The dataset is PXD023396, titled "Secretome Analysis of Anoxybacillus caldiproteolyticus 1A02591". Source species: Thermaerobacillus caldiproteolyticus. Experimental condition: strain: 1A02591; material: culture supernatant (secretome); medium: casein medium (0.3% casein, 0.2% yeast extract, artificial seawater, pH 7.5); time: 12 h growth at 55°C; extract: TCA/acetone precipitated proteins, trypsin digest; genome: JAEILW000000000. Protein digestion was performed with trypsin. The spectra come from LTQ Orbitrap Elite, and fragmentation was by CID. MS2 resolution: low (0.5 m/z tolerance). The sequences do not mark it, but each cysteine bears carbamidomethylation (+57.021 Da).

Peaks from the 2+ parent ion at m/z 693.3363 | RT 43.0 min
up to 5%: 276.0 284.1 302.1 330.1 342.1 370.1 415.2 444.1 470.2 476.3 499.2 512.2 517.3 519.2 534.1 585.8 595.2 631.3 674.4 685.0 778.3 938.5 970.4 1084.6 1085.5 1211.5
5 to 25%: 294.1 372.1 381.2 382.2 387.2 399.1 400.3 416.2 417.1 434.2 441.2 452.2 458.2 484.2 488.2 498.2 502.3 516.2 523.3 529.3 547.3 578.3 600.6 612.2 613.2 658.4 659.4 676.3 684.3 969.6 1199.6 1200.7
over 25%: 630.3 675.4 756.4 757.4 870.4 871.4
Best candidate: SVDDVNPNEQLR (near certain, 99%)
Modifications: none | Molecular formula: C56H92N18O23 | Calculated mass: 1384.6583 Da | Share of listed intensity explained: 55% | Bond coverage: 7 of 11 | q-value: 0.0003 | Protein: Fumarate hydratase class I (HNR31_003302, A0A7V9Z9D6) | Position in protein: 214-225 | Organism: Thermaerobacillus caldiproteolyticus | Neutral mass: 1384.658 Da | Stretches of unproven order: S1-V2, P7-E9, Q10-L11
Annotation:
756.4: y6
870.4: y7
757.4: y6 M+1
871.4: y7 M+1
630.3: b6
498.2: b5-H2O
516.2: b5
612.2: b6-H2O
417.1: b4
399.1: b4-H2O
416.2: y3
488.2: a5
684.3: p-H2O++
1199.6: y10
969.6: y8
1200.7: y10 M+1
970.4: b9
1084.6: y9
631.3: b6 M+1
517.3: b5 M+1
284.1: b3-H2O
302.1: b3
1211.5: b11